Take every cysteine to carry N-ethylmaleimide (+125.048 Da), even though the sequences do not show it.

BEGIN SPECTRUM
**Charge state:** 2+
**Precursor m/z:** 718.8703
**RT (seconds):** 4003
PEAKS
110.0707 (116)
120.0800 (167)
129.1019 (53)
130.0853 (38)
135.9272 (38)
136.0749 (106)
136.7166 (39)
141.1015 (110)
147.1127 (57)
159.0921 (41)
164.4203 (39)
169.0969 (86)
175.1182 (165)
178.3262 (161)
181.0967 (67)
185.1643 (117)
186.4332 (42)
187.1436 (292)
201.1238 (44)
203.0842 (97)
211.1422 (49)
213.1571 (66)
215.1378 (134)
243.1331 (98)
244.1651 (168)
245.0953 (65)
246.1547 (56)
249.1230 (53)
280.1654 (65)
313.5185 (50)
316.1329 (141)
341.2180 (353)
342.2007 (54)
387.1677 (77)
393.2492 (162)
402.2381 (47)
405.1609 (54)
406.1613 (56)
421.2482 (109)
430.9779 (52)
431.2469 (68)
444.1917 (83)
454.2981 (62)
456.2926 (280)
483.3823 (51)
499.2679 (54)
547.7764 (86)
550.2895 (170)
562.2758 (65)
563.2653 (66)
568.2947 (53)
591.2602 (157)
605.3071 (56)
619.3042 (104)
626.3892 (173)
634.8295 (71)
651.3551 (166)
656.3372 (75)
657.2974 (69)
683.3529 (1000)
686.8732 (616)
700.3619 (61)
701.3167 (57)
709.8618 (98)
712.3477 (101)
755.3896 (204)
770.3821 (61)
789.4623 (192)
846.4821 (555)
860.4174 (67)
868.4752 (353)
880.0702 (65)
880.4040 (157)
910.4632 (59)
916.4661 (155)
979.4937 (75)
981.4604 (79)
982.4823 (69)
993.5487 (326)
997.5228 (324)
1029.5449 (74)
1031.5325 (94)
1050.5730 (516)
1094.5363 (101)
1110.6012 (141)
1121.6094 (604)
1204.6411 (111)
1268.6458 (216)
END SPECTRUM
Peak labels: 175.1182 -> y1 +R, 246.1547 -> y2 +A, 456.2926 -> y4 +PI, 789.4623 -> y7 +YGL, 846.4821 -> y8 +G, 993.5487 -> y9 +F, 1050.5730 -> y10 +G, 1121.6094 -> y11 +A, 1268.6458 -> y12 +M[+15.9949], 634.8295 -> y12++, 683.3529 -> y13++ +P, 169.0969 -> b2 +AP, 316.1329 -> b3 +M[+15.9949], 387.1677 -> b4 +A, 444.1917 -> b5 +G, 591.2602 -> b6 +F, 1204.6411 -> y12-CH4SO, 651.3551 -> y13-CH4SO++, 141.1015 -> a2, 563.2653 -> a6, 686.8732 -> prec-CH4SO++, 709.8618 -> prec-H2O++, 211.1422 -> LP internal, 245.0953 -> PM[+15.9949] internal, 120.0800 -> Imm-F, 136.0749 -> Imm-Y
Candidates, best first:
1. APM[+15.9949]AGFGYGLPIAR - very strong, 99%
Mods: oxidation on M3 | Mass error: -1.5 ppm | Explained intensity: 50% | Precursor neutral mass: 1435.726 Da | Residues whose order the peaks leave open: Y8-L10, P11-I12

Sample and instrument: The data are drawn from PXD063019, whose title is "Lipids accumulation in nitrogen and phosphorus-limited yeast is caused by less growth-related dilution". The study's record names Yarrowia lipolytica and Rhodotorula toruloides. Conditions of this sample: strain: IFO0880; material: cells; method: label-free data-dependent acquisition, Orbitrap Fusion Lumos. enzyme=trypsin. Fragmentation technique: HCD.